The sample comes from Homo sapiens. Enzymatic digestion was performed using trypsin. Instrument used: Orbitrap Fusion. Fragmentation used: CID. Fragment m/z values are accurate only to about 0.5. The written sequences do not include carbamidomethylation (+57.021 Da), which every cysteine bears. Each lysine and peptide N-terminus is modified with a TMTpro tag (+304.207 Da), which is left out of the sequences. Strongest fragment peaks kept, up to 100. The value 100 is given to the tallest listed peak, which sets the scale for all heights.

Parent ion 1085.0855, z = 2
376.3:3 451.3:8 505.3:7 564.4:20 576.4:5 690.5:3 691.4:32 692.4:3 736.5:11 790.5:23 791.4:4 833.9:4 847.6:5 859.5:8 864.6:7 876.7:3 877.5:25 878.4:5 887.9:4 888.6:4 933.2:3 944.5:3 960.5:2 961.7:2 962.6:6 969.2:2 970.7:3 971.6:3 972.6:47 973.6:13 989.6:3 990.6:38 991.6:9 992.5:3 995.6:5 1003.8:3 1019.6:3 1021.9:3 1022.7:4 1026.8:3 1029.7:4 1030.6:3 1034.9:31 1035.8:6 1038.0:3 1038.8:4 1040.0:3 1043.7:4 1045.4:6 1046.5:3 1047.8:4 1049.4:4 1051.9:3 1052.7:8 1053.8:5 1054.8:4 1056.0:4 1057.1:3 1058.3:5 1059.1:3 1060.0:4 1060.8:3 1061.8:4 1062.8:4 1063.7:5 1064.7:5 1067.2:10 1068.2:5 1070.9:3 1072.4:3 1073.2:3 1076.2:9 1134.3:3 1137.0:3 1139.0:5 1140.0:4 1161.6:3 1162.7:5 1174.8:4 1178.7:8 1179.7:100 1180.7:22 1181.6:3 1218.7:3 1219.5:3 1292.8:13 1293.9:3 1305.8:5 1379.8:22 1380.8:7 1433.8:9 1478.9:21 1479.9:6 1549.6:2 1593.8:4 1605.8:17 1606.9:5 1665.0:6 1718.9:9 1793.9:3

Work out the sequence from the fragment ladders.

The precursor ion (m/z 1085.0855, charge 2+) has a neutral mass of 2168.156 Da.

Reading from the C-terminal end, the y series starts at water plus a proton (19.018):
y1 451.3: +432.3 = K(+304.21)
y2 564.4: +113.1 = L/I
y4 736.5: +172.1 = a mass that would fit A + T, or D + G
y5 864.6: +128.1 = Q
y6 995.6: +131.0 = M
y8 1179.7: +184.1 = a mass that would fit A + L/I, or P + S
y9 1292.8: +113.1 = L/I
y10 1379.8: +87.0 = S
y11 1478.9: +99.1 = V
y12 1593.8: +114.9 = D
y13 1665.0: +71.2 = A
y14 1793.9: +128.9 = E
From: last y ion; to: whole peptide (MH+); difference: 375.3 = A with the terminal +304.21

b ladder (N-terminus first), start = proton (1.007):
b1 376.3: +375.3 = A with the terminal +304.21
b2 505.3: +129.0 = E
b3 576.4: +71.1 = A
b4 691.4: +115.0 = D
b5 790.5: +99.1 = V
b6 877.5: +87.0 = S
b7 990.6: +113.1 = L/I
b9 1174.8: +184.2 = a mass that would fit A + L/I, or P + S
b10 1305.8: +131.0 = M
b11 1433.8: +128.0 = Q
b13 1605.8: +172.0 = a mass that would fit A + T, or D + G
b14 1718.9: +113.1 = L/I
Whole peptide (MH+, less water) minus the last b ion: 432.3 = K(+304.21)

The steps fix AEADVSL[184.2 Da]MQ[172.0 Da]LK, where a mass stands for residues that they leave open. Read L as L or I.

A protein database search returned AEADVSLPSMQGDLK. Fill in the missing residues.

184.2: PS, 184.085 by calculation
172.0: GD, 172.048 by calculation
Its calculated mass is 2168.164 Da, and the precursor gives 2168.156.

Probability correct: 0.99
Ion assignments: 1179.7 (y8); 972.6 (b7-H2O); 990.6 (b7); 691.4 (b4); 877.5 (b6); 790.5 (b5); 1379.8 (y10); 1180.7 (y8 iso1); 1478.9 (y11); 564.4 (y2); 1605.8 (b13); 973.6 (b7-H2O iso1); 1292.8 (y9); 736.5 (y4); 991.6 (b7 iso1); 1433.8 (b11); 1076.2 (precursor-H2O++); 1718.9 (b14); 451.3 (y1); 859.5 (b6-H2O); 505.3 (b2); 864.6 (y5); 1380.8 (y10 iso1); 1479.9 (y11 iso1); 1665.0 (y13); 962.6 (a7); 1606.9 (b13 iso1); 1162.7 (y8-NH3); 1305.8 (b10); 995.6 (y6); 878.4 (b6 iso1); 576.4 (b3); 847.6 (y5-NH3); 791.4 (b5 iso1); 1174.8 (b9); 1593.8 (y12); 1293.9 (y9 iso1); 1161.6 (y8-H2O); 376.3 (b1); 1793.9 (y14); 690.5 (y10++); 692.4 (b4 iso1)